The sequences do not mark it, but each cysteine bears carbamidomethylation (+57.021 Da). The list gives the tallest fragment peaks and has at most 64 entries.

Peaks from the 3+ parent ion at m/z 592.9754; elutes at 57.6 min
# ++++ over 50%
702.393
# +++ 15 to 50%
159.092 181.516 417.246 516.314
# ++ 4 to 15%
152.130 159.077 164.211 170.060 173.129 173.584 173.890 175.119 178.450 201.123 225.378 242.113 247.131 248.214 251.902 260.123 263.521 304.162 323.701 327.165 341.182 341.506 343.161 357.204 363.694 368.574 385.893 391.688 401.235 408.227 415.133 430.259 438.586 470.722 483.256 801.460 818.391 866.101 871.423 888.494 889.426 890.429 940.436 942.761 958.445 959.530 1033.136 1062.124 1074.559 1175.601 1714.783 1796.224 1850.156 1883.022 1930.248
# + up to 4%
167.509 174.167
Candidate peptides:
  SATVAATTDASVWVLER, 0.99
Formula: C77H125N21O27; Mass error: -0.6 ppm; Explained intensity: 62%; Protein match: cGMP-dependent protein kinase (CHLRE_12g493250v5, A8JDQ7); Protein positions: 153-169; Neutral mass: 1775.904 Da; Order not shown by the fragments: S1-A2, V4-T7
Marked peaks: 159.08 = b2, 159.09 = W immonium, 173.13 = int(TV-CO), 175.12 = y1, 201.12 = int(TV), 242.11 = b3-H2O, 260.12 = b3, 304.16 = y2, 341.18 = b4-H2O, 401.24 = y6²⁺, 417.25 = y3, 483.26 = b6-H2O, 516.31 = y4, 702.39 = y5, 801.46 = y6, 818.39 = b9, 871.42 = b10-H2O, 888.49 = y7, 889.43 = b10, 890.43 = b10+i, 958.45 = b11-H2O, 959.53 = y8, 1074.56 = y9, 1175.60 = y10

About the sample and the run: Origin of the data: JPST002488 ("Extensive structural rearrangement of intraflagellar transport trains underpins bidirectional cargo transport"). The sample was sourced from Chlamydomonas reinhardtii. Recorded for this sample: strain: CC-4422 (dhc1b-3, mt+); genotype: dhc1b-3 temperature-sensitive dynein-2 heavy chain mutant; material: cilia; treatment: 34 °C for 10 hours, in situ DSSO cross-linking; medium: Tris-acetate-phosphate (TAP); extract: DSSO cross-linked peptides, size exclusion chromatography fraction; fraction: SEC C4. Enzyme: trypsin. Mass spectrometer: Orbitrap Eclipse.